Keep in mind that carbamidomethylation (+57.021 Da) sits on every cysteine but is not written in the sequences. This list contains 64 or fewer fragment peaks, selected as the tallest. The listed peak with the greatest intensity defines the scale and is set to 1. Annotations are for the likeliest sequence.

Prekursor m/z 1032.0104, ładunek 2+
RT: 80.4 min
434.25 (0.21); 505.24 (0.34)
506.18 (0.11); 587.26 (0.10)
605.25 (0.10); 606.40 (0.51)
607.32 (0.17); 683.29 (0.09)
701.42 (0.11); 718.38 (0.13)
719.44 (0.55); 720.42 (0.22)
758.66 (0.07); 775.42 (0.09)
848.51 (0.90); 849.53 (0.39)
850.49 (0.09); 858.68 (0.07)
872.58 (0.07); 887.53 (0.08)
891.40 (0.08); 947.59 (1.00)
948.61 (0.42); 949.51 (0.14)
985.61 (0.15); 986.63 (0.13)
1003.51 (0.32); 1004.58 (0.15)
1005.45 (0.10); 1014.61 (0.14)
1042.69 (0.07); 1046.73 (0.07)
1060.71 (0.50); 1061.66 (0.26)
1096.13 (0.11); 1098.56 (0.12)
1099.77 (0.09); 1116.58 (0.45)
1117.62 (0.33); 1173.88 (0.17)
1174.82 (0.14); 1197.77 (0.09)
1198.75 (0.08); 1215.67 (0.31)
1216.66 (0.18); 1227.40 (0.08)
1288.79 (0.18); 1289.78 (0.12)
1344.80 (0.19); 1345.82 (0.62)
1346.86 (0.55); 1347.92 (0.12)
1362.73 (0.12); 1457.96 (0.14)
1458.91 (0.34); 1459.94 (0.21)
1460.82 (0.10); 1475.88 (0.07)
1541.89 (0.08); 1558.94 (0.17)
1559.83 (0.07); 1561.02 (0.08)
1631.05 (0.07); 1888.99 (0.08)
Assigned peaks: 434.25: y(3) +QMR, 505.24: y(4) +A, 606.40: y(5) +T, 719.44: y(6) +L, 848.51: y(7) +E, 947.59: y(8) +V, 1060.71: y(9) +I, 1173.88: y(10) +L, 1288.79: y(11) +D, 1345.82: y(12) +G, 1458.91: y(13) +L, 858.68: y(15)^2 +QE, 605.25: b(5), 718.38: b(6) +L, 775.42: b(7) +G, 1003.51: b(9) +DL, 1116.58: b(10) +I, 1215.67: b(11) +V, 1344.80: b(12) +E, 1558.94: b(14) +LT, 1888.99: b(17) +AQM, 1042.69: y(9)-18, 587.26: b(5)-18, 872.58: b(8)-18, 985.61: b(9)-18, 1098.56: b(10)-18, 1197.77: b(11)-18, 1541.89: b(14)-17, 701.42: b(6)-17 or y(6)-18, 506.18: y(4) isotope, 607.32: y(5) isotope, 720.42: y(6) isotope, 849.53: y(7) isotope, 948.61: y(8) isotope, 1004.58: b(9) isotope, 1061.66: y(9) isotope, 1117.62: b(10) isotope, 1174.82: y(10) isotope, 1216.66: b(11) isotope, 1289.78: y(11) isotope, 1346.86: y(12) isotope, 1459.94: y(13) isotope, 1559.83: b(14) isotope
Best candidate: MSEQELGDLIVELTAQMR [very high]
Modified residues: none | Mass error: -0.6 ppm | Backbone bonds with an ion: 13 of 17 | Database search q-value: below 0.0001 | Protein: UvrABC system protein B (uvrB, U1FAR9) | Protein's organism: Cutibacterium granulosum | Neutral mass: 2062.006 Da | Residues the ladder does not order: M1-E3, Q4-E5, Q16-M17

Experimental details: Organism(s): Cutibacterium granulosum DSM 20700. Digested with trypsin. Which instrument and fragmentation? Orbitrap Fusion Lumos and CID. Fragment masses are of low resolution, good to about 0.5 m/z.